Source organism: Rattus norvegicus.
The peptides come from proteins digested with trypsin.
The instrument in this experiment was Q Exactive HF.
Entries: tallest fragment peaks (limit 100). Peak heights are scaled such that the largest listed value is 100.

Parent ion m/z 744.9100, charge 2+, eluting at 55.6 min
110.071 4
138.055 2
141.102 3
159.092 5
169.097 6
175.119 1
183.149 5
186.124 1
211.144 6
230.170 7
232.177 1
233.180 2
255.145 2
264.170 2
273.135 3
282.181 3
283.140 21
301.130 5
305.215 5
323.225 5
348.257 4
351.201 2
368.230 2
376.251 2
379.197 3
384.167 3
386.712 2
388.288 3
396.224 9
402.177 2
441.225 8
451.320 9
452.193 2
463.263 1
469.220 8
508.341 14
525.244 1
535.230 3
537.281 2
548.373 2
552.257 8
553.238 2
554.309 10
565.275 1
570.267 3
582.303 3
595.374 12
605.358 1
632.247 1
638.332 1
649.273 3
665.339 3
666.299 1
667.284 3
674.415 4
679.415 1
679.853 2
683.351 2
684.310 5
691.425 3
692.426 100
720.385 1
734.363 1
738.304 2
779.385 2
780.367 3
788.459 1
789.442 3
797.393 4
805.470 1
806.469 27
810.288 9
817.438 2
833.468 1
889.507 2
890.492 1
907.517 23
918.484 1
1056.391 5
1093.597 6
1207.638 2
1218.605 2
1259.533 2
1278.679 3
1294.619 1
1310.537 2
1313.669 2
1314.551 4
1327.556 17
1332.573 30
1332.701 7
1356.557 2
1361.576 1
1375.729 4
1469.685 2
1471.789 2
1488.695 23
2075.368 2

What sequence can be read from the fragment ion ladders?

Given a precursor m/z of 744.9100 and a charge of 2+, the neutral mass equals 1487.805 Da.

Here is the y series, read from the C-terminus and starting from water plus a proton (19.018):
y1 451.320: +432.302 = K(+304.21)
y2 508.341: +57.021 = G
y3 595.374: +87.033 = S
y4 692.426: +97.052 = P
y5 806.469: +114.043 = N
y6 907.517: +101.048 = T
y7 1093.597: +186.080 = W
y8 1207.638: +114.041 = N
y9 1278.679: +71.041 = A
y10 1375.729: +97.050 = P
The last y ion falls 113.08 short of MH+, which corresponds to L/I

b ladder, read from the N-terminal end, beginning with a proton (1.007):
b2 211.144: +210.137 = a gap that may be L/I + P (this step gives no order)
b3 282.181: +71.037 = A
b4 396.224: +114.043 = N
b5 582.303: +186.079 = W
b6 683.351: +101.048 = T
b7 797.393: +114.042 = N

The peptide comes out as IPANWTNPSGK[+304.2071], calculated mass 1487.806 Da. The mass differences alone cannot distinguish L from I.

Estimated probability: 99%
Ions assigned: 141.10 (int. PA-CO) | 159.09 (Imm-W) | 169.10 (int. PA) | 183.15 (a2+) | 211.14 (b2+) | 264.17 (b3-H2O+) | 273.14 (int. NW-CO) | 282.18 (b3+) | 283.14 (int. PAN) | 301.13 (int. NW) | 305.22 (whole tag) | 368.23 (a4+) | 379.20 (b4-NH3+) | 384.17 (int. NWT-H2O) | 396.22 (b4+) | 402.18 (int. NWT) | 451.32 (y1+) | 469.22 (int. PANW) | 508.34 (y2+) | 554.31 (a5+) | 565.28 (b5-NH3+) | 570.27 (int. PANWT) | 582.30 (b5+) | 595.37 (y3+) | 665.34 (b6-H2O+) | 674.42 (y4-H2O+) | 679.85 (y10-NH3++) | 683.35 (b6+) | 684.31 (int. PANWTN) | 692.43 (y4+) | 779.39 (b7-H2O+) | 780.37 (b7-NH3+) | 788.46 (y5-H2O+) | 789.44 (y5-NH3+) | 797.39 (b7+) | 806.47 (y5+) | 889.51 (y6-H2O+) | 890.49 (y6-NH3+) | 907.52 (y6+) | 1093.60 (y7+) | 1207.64 (y8+) | 1278.68 (y9+) | 1375.73 (y10+)